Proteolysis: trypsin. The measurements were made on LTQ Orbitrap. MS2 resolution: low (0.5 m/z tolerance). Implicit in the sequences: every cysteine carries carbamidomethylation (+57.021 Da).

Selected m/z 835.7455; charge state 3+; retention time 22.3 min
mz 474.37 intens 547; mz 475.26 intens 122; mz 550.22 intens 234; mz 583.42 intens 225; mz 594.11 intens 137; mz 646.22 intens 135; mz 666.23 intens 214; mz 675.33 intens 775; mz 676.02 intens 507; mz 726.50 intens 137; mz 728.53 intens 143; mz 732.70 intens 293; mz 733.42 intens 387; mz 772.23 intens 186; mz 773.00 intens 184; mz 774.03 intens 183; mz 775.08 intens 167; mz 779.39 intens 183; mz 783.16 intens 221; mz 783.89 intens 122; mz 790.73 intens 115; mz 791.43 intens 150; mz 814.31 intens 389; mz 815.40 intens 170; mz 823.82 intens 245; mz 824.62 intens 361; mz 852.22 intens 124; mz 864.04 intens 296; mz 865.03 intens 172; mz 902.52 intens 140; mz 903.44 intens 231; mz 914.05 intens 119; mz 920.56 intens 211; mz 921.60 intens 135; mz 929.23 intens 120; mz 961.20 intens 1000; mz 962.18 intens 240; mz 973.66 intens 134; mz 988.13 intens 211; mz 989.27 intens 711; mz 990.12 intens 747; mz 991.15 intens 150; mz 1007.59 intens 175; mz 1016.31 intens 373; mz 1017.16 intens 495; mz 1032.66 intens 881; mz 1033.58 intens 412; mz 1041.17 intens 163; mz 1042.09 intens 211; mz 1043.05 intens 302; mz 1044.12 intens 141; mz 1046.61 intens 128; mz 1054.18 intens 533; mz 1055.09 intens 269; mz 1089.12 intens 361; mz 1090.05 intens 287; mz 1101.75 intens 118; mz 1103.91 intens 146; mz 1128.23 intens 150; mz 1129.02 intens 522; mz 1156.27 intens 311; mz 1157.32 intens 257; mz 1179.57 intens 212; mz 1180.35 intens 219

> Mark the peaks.
474.37  y4
646.22  y6
903.44  y8
594.11  y11++
675.33  y12++
790.73  y14++
864.04  y15++
920.56  y16++
989.27  y17++
1032.66  y18++
1089.12  y19++
666.23  b7
779.39  b8
1016.31  b19++
1101.75  b21++
475.26  y4 iso1

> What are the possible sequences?
1. GTGLISHIFDDYSPVKEGDLGER (prob. 99%)

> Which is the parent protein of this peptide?
Large ribosomal subunit assembly factor BipA (typA, A0ABN9I4T4, Ralstonia pickettii), residues 461 to 483.

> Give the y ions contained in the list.
y4, y6, y8, y11, y12, y14, y15, y16, y17, y18 and y19.